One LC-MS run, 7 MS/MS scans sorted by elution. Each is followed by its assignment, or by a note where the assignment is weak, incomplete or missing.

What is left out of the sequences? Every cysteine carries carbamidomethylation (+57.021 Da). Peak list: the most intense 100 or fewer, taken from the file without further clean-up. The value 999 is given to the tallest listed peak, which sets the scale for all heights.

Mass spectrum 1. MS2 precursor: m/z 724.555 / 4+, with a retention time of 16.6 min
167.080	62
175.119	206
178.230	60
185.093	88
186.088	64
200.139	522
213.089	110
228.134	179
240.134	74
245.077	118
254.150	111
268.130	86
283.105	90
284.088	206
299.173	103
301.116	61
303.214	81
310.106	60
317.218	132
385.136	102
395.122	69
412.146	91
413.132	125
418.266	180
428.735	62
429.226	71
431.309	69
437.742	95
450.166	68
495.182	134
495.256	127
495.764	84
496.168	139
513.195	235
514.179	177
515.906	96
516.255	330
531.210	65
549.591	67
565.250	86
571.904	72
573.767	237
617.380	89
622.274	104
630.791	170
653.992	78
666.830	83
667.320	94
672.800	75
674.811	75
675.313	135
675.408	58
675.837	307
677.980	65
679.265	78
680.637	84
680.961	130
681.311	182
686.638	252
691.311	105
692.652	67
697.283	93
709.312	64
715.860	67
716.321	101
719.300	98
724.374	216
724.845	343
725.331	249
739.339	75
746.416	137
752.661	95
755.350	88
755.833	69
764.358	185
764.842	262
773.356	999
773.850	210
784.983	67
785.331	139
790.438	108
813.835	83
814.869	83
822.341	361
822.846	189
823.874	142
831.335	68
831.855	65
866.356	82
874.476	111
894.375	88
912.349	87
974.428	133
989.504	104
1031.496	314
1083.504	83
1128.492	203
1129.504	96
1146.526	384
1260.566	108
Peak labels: 200.14 a2 | 516.26 b10-H3PO4(2+) | 1031.50 b10-H3PO4 | 175.12 y1 | 228.13 b2 | 746.42 y6 | 495.26 y8(2+) | 254.15 b5-NH3(2+) | 874.48 y7 | 989.50 y8 | 299.17 b3 | 437.74 y7(2+) | 617.38 y5 | 565.25 b10(2+) | 866.36 y22(3+) | 303.21 y2 | 739.34 y12(2+) | 674.81 y11(2+) | 429.23 y7-NH3(2+) | 431.31 y3 | 831.86 y14-NH3(2+) | 428.74 y7-H2O(2+)
Best match: NLAKPGVT(ph)S(ph)TSDSEDEDDQEGEKKR [very weak, 25%]; NLAKPGVTS(ph)T(ph)SDSEDEDDQEGEKKR [very weak, 10%]; NLAKPGVTS(ph)TS(ph)DSEDEDDQEGEKKR [very weak, 10%]; NLAKPGVT(ph)STSDS(ph)EDEDDQEGEKKR [very weak, 10%]
Localization is not certain.
Precursor neutral mass: 2894.191 Da

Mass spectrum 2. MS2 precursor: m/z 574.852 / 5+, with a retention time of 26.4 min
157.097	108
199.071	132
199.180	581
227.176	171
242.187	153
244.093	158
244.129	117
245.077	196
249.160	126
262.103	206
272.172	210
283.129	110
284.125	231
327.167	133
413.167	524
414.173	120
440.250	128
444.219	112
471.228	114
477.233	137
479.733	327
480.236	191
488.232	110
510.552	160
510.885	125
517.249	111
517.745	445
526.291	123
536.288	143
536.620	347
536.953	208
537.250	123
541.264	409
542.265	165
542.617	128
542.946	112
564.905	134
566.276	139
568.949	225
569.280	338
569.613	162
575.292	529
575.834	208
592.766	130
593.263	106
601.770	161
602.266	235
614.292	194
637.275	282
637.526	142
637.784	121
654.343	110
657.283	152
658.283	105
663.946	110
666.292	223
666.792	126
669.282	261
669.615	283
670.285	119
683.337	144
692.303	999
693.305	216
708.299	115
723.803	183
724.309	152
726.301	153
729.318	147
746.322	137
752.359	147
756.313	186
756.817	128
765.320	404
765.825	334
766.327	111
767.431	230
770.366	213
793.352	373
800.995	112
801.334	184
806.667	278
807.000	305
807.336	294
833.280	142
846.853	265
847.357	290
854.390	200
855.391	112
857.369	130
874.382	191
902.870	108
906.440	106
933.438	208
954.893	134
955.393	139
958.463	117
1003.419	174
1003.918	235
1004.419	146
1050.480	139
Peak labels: 199.18 a2 | 413.17 internal-PGEE | 765.32 y13-H3PO4(2+) | 765.83 y13-H3PO4(2+) iso1 | 479.73 y8(2+) | 847.36 y14-H3PO4(2+) iso1 | 846.85 y14-H3PO4(2+) | 602.27 y10(2+) iso1 | 1003.92 y17-H3PO4(2+) iso1 | 284.13 internal-PGE | 767.43 b7 | 666.29 y11(2+) | 262.10 y2 | 245.08 y2-NH3 | 614.29 y5 | 480.24 y8(2+) iso1 | 723.80 y12(2+) | 1003.42 y17-H3PO4(2+) | 227.18 b2 | 601.77 y10(2+) | 244.09 y2-H2O | 657.28 y11-H2O(2+) | 724.31 y12(2+) iso1 | 729.32 y6 | 1004.42 y17-H3PO4(2+) iso2 | 955.39 y16-H3PO4(2+) iso1 | 477.23 y4 | 954.89 y16-H3PO4(2+) | 592.77 y10-H2O(2+) | 666.79 y11(2+) iso1 | 537.25 y9(2+) | 414.17 internal-PGEE iso1 | 958.46 y8 | 766.33 y13-H3PO4(2+) iso2 | 593.26 y10-H2O(2+) iso1
Best match: LLKPGEEPSEYT(ph)DEEDTKDHSKQD [moderate, 80%]; LLKPGEEPS(ph)EYTDEEDTKDHSKQD [very weak, 15%]
Localization is not certain.
Precursor neutral mass: 2869.224 Da

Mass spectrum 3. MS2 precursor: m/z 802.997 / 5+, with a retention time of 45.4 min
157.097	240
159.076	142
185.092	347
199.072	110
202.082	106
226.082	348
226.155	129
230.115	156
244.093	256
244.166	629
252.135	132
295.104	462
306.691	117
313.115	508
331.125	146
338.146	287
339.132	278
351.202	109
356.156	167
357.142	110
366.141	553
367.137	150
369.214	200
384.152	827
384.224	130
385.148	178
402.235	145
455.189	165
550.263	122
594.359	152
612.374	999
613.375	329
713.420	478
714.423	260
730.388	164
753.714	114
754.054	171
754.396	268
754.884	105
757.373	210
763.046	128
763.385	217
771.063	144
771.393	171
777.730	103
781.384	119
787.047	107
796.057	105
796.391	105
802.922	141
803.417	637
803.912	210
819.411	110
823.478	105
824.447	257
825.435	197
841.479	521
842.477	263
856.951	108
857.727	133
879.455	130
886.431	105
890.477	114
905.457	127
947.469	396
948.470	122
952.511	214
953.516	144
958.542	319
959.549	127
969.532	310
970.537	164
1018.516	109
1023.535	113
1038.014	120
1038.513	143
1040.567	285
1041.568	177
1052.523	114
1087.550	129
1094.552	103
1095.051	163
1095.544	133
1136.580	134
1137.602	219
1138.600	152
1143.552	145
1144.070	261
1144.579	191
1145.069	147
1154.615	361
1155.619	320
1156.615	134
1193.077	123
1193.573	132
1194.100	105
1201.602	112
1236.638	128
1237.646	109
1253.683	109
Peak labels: 612.37 y6 | 384.15 b4-H2O | 244.17 y2 | 841.48 y8 | 313.12 b3-H2O | 713.42 y7 | 1154.62 y11 | 226.08 b2-H2O | 185.09 internal-SP | 613.38 y6 iso1 | 1155.62 y11 iso1 | 969.53 y9 | 1040.57 y10 | 842.48 y8 iso1 | 714.42 y7 iso1 | 824.45 y8-NH3 | 244.09 b2 | 157.10 internal-SP-CO | 1137.60 y11-NH3 | 952.51 y9-NH3 | 369.21 internal-TPLG | 1041.57 y10 iso1 | 455.19 b5-H2O | 970.54 y9 iso1 | 230.12 internal-QT | 594.36 y6-H2O | 1138.60 y11-NH3 iso1 | 331.13 b3 | 402.24 y4 | 953.52 y9-NH3 iso1 | 159.08 internal-SA | 1156.62 y11 iso2 | 384.22 y4-H2O | 226.16 y2-H2O | 306.69 y6(2+) | 1253.68 y12 | 202.08 internal-NS | 823.48 y8-H2O
Best match: ENSAAPS(ph)PGRPQSASPAKEEQKSETLVNAQQTPLGTPK [weak, 50%]; ENSAAPSPGRPQSAS(ph)PAKEEQKSETLVNAQQTPLGTPK [very weak, 20%]; ENSAAPSPGRPQS(ph)ASPAKEEQKSETLVNAQQTPLGTPK [very weak, 10%]
Localization is not certain.
Precursor neutral mass: 4009.949 Da

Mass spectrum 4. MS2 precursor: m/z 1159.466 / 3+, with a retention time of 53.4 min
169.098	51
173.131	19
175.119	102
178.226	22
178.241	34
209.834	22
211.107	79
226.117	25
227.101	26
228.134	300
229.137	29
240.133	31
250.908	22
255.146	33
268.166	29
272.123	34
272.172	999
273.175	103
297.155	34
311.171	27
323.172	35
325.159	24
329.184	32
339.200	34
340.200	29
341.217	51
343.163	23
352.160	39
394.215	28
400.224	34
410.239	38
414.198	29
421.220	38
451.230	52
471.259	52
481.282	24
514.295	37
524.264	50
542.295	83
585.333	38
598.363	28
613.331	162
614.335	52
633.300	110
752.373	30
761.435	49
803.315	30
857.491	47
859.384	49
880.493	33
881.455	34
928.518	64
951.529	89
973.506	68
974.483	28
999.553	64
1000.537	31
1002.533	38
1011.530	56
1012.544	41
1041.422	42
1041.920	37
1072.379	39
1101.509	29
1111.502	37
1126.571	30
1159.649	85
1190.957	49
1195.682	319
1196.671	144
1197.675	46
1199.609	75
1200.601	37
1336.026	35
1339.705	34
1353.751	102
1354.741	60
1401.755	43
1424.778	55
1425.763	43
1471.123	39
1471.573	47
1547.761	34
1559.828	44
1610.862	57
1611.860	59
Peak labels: 272.17 y2 | 228.13 b2 | 633.30 internal-PVSHPD | 273.18 y2 iso1 | 175.12 y1 | 211.11 b2-NH3 | 1199.61 b11 | 973.51 b9 | 341.22 b3 | 524.26 y4 | 761.44 b7 | 352.16 internal-VHD | 421.22 internal-PVSH | 339.20 internal-QIP | 255.15 y2-NH3 | 752.37 y6 | 229.14 b2 iso1
Best match: VQIPVSHPDPEPVS(ph)DNEDDSY(ph)DEEVHDPR [very weak, 35%]; VQIPVSHPDPEPVSDNEDDS(ph)Y(ph)DEEVHDPR [very weak, 30%]; VQIPVSHPDPEPVS(ph)DNEDDS(ph)YDEEVHDPR [very weak, 25%]
Localization is not certain.
Precursor neutral mass: 3475.376 Da

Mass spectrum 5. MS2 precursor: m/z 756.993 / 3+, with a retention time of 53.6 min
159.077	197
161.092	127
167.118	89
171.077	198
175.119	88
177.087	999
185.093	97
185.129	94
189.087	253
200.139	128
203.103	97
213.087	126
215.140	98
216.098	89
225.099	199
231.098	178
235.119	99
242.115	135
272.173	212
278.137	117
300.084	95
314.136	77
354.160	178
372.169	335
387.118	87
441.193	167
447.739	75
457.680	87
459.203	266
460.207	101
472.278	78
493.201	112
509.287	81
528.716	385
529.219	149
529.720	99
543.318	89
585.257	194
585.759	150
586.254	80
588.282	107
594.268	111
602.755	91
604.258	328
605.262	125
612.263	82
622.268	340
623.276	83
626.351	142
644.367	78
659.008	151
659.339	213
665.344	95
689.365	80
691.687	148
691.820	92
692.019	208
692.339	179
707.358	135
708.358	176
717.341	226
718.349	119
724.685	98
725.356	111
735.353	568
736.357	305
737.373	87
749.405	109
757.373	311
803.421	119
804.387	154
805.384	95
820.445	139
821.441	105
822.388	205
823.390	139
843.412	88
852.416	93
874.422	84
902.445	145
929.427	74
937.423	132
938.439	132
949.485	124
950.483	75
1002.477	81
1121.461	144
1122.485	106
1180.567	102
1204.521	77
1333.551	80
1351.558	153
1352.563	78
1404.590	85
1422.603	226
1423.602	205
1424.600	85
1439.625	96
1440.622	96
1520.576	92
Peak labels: 177.09 y2 | 735.35 b6 | 622.27 b5 | 372.17 b3 | 604.26 b5-H2O | 736.36 b6 iso1 | 459.20 b4 | 1422.60 b13-H3PO4 | 717.34 b6-H2O | 822.39 b7 | 1423.60 b13-H3PO4 iso1 | 159.08 y2-H2O | 354.16 b3-H2O | 441.19 b4-H2O | 804.39 b7-H2O | 1351.56 b12-H3PO4 | 1121.46 b10-H3PO4 | 823.39 b7 iso1 | 820.45 y8 | 707.36 a6 | 937.42 b8 | 605.26 b5-H2O iso1 | 949.49 y9 | 803.42 y8-NH3 | 718.35 b6-H2O iso1 | 278.14 y3 | 594.27 a5 | 749.41 y7 | 821.44 y8 iso1 | 460.21 b4 iso1 | 805.38 b7-H2O iso1 | 1520.58 b13 | 1424.60 b13-H3PO4 iso2 | 623.28 b5 iso1 | 472.28 internal-KLTE | 1352.56 b12-H3PO4 iso1 | 950.48 y9 iso1
Best match: FSHSYLSDS(ph)DTEAKLTETSA [strong, 90%]; FSHSYLSDSDT(ph)EAKLTETSA [very weak, 10%]
Localization is not certain.
Chemical formula: C93H142N23O41P
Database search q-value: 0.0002
Precursor neutral mass: 2267.957 Da

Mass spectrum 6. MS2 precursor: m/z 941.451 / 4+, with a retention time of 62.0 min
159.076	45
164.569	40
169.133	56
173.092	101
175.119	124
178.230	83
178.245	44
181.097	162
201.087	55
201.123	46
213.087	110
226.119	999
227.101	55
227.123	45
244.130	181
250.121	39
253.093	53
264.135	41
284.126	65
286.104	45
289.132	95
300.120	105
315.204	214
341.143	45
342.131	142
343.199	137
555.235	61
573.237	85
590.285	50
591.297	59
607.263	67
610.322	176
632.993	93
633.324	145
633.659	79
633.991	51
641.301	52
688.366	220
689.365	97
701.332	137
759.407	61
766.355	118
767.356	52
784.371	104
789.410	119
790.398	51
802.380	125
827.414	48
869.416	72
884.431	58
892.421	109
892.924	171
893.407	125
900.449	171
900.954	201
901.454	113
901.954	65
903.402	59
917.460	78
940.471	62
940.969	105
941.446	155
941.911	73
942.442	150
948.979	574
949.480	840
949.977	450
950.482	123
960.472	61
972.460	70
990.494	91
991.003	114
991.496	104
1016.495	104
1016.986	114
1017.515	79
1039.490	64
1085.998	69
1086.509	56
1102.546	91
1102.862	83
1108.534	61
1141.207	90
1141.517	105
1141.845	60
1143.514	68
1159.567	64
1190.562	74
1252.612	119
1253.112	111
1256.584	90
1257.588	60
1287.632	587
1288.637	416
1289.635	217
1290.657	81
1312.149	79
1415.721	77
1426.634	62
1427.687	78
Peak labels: 226.12 b3-H2O | 949.48 y17(2+) iso1 | 1287.63 y11 | 948.98 y17(2+) | 949.98 y17(2+) iso2 | 1288.64 y11 iso1 | 688.37 y6 | 1289.64 y11 iso2 | 315.20 a4 | 900.95 y16(2+) iso1 | 244.13 b3 | 610.32 internal-PPEGTK | 900.45 y16(2+) | 941.45 precursor(4+) | 633.32 y17(3+) iso1 | 342.13 internal-PED | 343.20 b4 | 701.33 internal-PDSLCK | 175.12 y1 | 950.48 y17(2+) iso3 | 789.41 y7 | 991.00 y18-H3PO4(2+) iso1 | 901.45 y16(2+) iso2 | 300.12 internal-PDS | 991.50 y18-H3PO4(2+) iso2 | 173.09 b2 | 689.37 y6 iso1 | 632.99 y17(3+) | 990.49 y18-H3PO4(2+) | 573.24 internal-PDSLC | 633.66 y17(3+) iso2 | 917.46 y8 | 1415.72 y12 | 1190.56 y10 | 901.95 y16(2+) iso3 | 284.13 internal-PEG | 1039.49 y18(2+) | 633.99 y17(3+) iso3 | 227.12 b3-H2O iso1
Best match: ATAVPDSLCKTPEDIST(ph)PPEGTKPCLQTPVTSER [moderate, 65%]; ATAVPDSLCKT(ph)PEDISTPPEGTKPCLQTPVTSER [very weak, 10%]; ATAVPDS(ph)LCKTPEDISTPPEGTKPCLQTPVTSER [very weak, 5%]
Localization is not certain.
Precursor neutral mass: 3761.775 Da

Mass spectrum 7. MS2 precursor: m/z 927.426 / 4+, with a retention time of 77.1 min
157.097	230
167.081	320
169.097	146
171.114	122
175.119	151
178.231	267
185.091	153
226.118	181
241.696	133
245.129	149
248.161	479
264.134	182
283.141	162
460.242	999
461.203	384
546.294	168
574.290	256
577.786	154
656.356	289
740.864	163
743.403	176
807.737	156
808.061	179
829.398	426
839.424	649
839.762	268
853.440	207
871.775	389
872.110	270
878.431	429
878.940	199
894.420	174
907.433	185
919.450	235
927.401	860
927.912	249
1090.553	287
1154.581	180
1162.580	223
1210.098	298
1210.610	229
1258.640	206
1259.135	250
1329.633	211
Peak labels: 460.24 y4 | 248.16 y2 | 461.20 b4 | 167.08 b2-H2O | 656.36 y6 | 574.29 b5 | 157.10 a2 | 1162.58 y22(2+) | 1329.63 y26-H3PO4(2+) | 853.44 b8-H3PO4 | 226.12 internal-APG | 1154.58 y11 | 743.40 y7 | 546.29 a5 | 283.14 internal-PGQ | 807.74 y23(3+) | 577.79 y11(2+) | 185.09 b2 | 245.13 internal-PF | 169.10 internal-PA
Best match: SPFEIIS(ph)PPAS(ph)PPEM(ox)TGQRVPSAPGQESPVPDTK [moderate, 65%]; SPFEIIS(ph)PPASPPEM(ox)TGQRVPS(ph)APGQESPVPDTK [very weak, 10%]; SPFEIIS(ph)PPASPPEM(ox)T(ph)GQRVPSAPGQESPVPDTK [very weak, 5%]
Localization is not certain.
Precursor neutral mass: 3705.675 Da

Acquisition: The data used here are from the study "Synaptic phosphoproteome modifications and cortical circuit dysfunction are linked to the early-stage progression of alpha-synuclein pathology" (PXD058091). The biological material was derived from Mus musculus. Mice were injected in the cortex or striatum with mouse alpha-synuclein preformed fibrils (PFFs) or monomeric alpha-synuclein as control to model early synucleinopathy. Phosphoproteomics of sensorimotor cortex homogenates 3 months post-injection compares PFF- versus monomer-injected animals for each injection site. The sample: strain: C57; material: sensorimotor cortex homogenate; treatment: monomeric alpha-synuclein (control); time: 3 months post-injection; extract: phosphopeptide enrichment (PolyMAC). The protein sample was treated with trypsin for digestion. The mass spectrometer used was Orbitrap Fusion Lumos, with HCD as the fragmentation method.